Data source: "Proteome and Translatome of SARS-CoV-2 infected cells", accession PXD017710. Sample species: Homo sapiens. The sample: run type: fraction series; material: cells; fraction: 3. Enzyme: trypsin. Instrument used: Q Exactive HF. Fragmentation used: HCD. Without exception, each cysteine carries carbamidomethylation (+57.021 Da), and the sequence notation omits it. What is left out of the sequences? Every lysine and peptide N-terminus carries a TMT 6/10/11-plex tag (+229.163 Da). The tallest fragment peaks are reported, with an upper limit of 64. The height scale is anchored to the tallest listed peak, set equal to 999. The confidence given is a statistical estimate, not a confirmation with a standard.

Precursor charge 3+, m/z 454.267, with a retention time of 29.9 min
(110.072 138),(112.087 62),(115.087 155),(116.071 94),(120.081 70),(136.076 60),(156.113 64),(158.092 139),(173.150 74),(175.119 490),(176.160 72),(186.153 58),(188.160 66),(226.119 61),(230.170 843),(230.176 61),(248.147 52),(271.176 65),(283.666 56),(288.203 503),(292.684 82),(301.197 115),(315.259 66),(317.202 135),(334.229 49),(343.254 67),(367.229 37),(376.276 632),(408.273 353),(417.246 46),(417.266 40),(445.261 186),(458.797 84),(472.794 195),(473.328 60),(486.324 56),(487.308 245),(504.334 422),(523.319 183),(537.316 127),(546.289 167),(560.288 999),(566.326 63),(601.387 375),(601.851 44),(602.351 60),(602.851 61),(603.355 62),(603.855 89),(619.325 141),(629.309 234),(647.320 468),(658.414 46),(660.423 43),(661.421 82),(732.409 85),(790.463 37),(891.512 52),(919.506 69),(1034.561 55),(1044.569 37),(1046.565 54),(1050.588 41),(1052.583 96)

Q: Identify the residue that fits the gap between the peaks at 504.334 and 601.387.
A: Here the gap is 97.053, a match for proline (P) with its residue mass of 97.053.

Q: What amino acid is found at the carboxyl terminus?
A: The residue is lysine (K).

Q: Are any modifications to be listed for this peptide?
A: Nope.

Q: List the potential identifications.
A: SQDSLPQK - 0.99

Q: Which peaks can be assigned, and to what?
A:
- 226.119: internal PQ
- 230.170: intact tag
- 292.684: y3-NH3++
- 301.197: y3++
- 317.202: b1
- 376.276: y1
- 417.266: a2
- 445.261: b2
- 486.324: y2-H2O
- 487.308: y2-NH3
- 504.334: y2
- 560.288: b3
- 601.387: y3
- 619.325: a4
- 629.309: b4-H2O
- 647.320: b4

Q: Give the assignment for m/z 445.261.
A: That peak, m/z 445.261, is b2: the first 2 residues (SQ), charge 1+.

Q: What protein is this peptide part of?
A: Alpha-mannosidase 2 (MAN2A1, Q16706), residues 631 to 638.

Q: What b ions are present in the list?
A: b1, b2, b3 and b4.